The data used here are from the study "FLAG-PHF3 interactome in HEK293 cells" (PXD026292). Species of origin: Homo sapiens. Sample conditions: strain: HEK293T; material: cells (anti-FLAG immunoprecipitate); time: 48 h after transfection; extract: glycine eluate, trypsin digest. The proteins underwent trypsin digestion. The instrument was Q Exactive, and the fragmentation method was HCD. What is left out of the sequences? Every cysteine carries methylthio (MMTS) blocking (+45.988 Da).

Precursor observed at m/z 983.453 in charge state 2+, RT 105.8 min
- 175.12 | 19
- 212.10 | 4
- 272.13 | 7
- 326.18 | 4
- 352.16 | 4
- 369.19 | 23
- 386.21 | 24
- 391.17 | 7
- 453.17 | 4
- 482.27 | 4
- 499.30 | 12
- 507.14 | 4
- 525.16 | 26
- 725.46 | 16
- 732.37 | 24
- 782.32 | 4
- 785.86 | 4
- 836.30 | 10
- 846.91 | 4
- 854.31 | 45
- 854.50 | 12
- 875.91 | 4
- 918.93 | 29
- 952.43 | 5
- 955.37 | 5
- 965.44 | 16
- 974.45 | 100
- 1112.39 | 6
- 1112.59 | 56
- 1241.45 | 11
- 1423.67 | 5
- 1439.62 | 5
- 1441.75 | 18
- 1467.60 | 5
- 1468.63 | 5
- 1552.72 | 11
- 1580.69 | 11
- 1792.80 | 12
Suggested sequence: no reliable match